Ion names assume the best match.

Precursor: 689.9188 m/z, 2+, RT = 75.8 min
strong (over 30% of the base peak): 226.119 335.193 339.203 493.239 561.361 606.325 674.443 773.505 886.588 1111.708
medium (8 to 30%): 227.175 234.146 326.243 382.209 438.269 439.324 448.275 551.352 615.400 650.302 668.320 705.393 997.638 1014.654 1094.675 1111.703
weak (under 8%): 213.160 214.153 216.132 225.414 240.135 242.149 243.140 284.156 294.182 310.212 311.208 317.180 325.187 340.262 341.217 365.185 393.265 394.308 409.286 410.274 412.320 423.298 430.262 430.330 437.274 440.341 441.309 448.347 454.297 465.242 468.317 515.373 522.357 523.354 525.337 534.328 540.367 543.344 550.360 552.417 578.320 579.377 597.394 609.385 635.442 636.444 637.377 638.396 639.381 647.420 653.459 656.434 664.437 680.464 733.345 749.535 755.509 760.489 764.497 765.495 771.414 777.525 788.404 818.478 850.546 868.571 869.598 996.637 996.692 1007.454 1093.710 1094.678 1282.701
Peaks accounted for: 886.588 = y8, 226.119 = internal PQ, 674.443 = y6, 773.505 = y7, 1111.708 = y10, 335.193 = y3, 561.361 = y5, 493.239 = b5, 606.325 = b6, 339.203 = internal PQL, 448.275 = y4, 1014.654 = y9, 438.269 = internal VPQL, 326.243 = internal LVL, 382.209 = internal GVPQ, 234.146 = y2, 997.638 = y9-NH3, 705.393 = b7, 551.352 = internal PQLVL, 227.175 = internal LL, 365.185 = b4, 664.437 = internal PQLVLL, 213.160 = internal LV, 216.132 = y2-H2O, 996.637 = y9-H2O, 818.478 = b8, 240.135 = a3, 656.434 = y6-H2O, 441.309 = internal LLLT, 430.262 = y4-H2O, 341.217 = internal QLV, 340.262 = internal LLL, 1094.678 = y10-NH3, 755.509 = y7-H2O, 325.187 = internal VPQ, 214.153 = internal QL-CO, 543.344 = y5-H2O, 465.242 = a5, 317.180 = y3-H2O, 242.149 = internal QL, 1093.710 = y10-H2O
Best match: [-17.0265]-QGVPQLVLLLTSK
Confidence in the match: high, 99%
Theoretical neutral mass: 1377.8232 Da
Explained intensity: 79%
Neutral mass: 1377.823 Da
Order not fixed by the main ion series: Q1-V3, S12-K13

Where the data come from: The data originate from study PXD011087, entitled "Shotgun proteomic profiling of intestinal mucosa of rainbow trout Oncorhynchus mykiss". The sample was sourced from Oncorhynchus mykiss. Posterior intestinal mucosa scraped, pooled from 3 fish, lysed in urea/thiourea/CHAPS buffer, FASP digestion with trypsin/Lys-C, iRT peptides spiked; microflow C18 LC on TripleTOF 5600+, information-dependent acquisition (Top-40) for library, SWATH for quantification. Sample conditions: material: posterior intestinal mucosa; treatment: mock exposure (sterile tryptic soya broth); time: 3 days post exposure; extract: FASP tryptic digest. Enzymatic digestion was performed using trypsin. Spectrometer: TripleTOF 5600.